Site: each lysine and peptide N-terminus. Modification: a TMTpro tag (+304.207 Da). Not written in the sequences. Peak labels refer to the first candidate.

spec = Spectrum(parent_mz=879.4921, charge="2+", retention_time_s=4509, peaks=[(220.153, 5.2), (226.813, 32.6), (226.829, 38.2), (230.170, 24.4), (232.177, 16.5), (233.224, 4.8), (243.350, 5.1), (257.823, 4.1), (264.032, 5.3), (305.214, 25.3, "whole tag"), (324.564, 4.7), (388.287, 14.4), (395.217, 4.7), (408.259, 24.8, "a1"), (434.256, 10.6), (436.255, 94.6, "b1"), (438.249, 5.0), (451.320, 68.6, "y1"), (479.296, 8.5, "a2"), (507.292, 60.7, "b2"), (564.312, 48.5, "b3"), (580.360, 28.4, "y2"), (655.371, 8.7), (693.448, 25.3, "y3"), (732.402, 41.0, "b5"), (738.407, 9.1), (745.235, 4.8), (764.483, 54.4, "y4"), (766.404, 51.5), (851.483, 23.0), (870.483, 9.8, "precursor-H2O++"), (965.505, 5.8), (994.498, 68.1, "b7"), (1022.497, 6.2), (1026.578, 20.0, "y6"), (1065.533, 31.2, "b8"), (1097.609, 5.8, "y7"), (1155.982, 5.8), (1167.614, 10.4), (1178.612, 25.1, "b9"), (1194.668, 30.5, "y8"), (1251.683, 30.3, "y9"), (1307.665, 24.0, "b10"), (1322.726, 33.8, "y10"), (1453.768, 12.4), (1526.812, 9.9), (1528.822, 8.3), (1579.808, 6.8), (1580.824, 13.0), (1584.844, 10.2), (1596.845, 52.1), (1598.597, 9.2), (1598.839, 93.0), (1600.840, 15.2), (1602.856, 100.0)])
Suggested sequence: MAGPAFDALEK
Conf.: near certain, 99%
Chemical formula: C67[13C]14H130N14[15N]4O22S
Precursor mass error: +1.0 ppm
Neutral mass: 1756.970 Da
Specificity: one end was not made by the enzyme
Residues whose order the peaks leave open: F6-D7

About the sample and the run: Enzyme used for proteolysis: trypsin. Spectra were acquired on Orbitrap Fusion Lumos.